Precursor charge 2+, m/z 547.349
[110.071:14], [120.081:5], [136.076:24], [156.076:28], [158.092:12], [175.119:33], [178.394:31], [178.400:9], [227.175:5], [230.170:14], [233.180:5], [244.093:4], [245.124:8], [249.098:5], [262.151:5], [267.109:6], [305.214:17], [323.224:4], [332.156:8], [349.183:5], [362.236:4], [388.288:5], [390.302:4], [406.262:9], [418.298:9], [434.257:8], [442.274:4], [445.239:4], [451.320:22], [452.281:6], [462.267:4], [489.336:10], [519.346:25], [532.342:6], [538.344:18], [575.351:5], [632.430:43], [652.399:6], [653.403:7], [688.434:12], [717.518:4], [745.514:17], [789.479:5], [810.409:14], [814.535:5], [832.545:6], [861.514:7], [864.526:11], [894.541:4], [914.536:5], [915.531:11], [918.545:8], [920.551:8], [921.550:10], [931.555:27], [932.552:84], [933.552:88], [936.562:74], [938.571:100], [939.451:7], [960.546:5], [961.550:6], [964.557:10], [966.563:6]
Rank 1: [+304.2071]-TLLISSR
Reliability: 0.99
Modifications: a TMTpro tag on the N-terminus
Formula: C42[13C]7H89N11[15N]2O14
Matched intensity: 25%
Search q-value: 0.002
Taxon: Saccharomyces cerevisiae
Assigned peaks: 632.430 [b3]; 175.119 [y1]; 519.346 [b2]; 538.344 [p-H2O^2+]; 745.514 [b4]; 305.214 [whole tag]; 688.434 [y6]; 158.092 [y1-NH3]; 406.262 [b1]; 245.124 [y2-NH3]; 332.156 [y3-NH3]; 832.545 [b5]; 349.183 [y3]; 262.151 [y2]; 575.351 [y5]; 814.535 [b5-H2O]; 462.267 [y4]; 445.239 [y4-NH3]; 717.518 [a4]

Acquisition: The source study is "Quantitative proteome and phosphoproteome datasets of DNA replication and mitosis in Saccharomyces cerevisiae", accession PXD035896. The sample originates from Saccharomyces cerevisiae. The study profiles proteome and phosphoproteome changes during S-phase progression and mitotic arrest in budding yeast. Triplicate cultures were synchronized in G1 with alpha factor and released into fresh medium (harvested at 30 and 40 min, early and late S-phase) or into nocodazole (harvested at 90 min, mitotic arrest). Samples were multiplexed with TMT isobaric tags. Conditions of this sample: strain: W303; material: cells; genotype: wild type; medium: YEPD (yeast extract, peptone, glucose); method: TMT isobaric labelling. The protease here was trypsin. Precursors were fragmented using HCD.